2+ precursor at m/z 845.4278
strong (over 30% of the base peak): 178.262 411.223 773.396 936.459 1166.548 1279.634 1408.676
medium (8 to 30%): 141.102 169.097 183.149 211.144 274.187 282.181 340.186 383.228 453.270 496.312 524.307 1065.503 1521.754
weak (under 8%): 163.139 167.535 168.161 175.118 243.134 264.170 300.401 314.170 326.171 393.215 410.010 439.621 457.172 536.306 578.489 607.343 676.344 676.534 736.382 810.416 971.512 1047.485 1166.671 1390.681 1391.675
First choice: APLEITEYPC[Carbamidomethyl]VE[Methyl]VR [fairly confident]
Molecular formula: C75H120N18O24S | Theoretical neutral mass: 1688.8444 Da | Precursor error: -2.0 ppm | Matched intensity: 85% | Bonds covered: 10 of 13 | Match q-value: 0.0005 | Source protein: Ankyrin 2 (ANK2, A0A2I3MZ30) | Residues: 1634-1647 | Measured neutral mass: 1688.841 Da | Order taken from the database: A1-P2, C10-E12
Interpreted peaks: 175.118 (y1); 274.187 (y2); 676.344 (y5); 773.396 (y6); 936.459 (y7); 1065.503 (y8); 1166.548 (y9); 1279.634 (y10); 1408.676 (y11); 1521.754 (y12); 169.097 (b2); 282.181 (b3); 411.223 (b4); 524.307 (b5); 1047.485 (y8-H2O); 264.170 (b3-H2O); 393.215 (b4-H2O); 607.343 (b6-H2O); 736.382 (b7-H2O); 141.102 (a2); 383.228 (a4); 496.312 (a5); 183.149 (int PL-CO); 211.144 (int PL); 243.134 (int LE); 340.186 (int PLE); 453.270 (int PLEI)

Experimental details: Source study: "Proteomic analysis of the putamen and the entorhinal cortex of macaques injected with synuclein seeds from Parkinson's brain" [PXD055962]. Sample details: organism: Papio (baboon). Protease for the digest: trypsin. MS instrument: Orbitrap Fusion Lumos | fragmentation: HCD.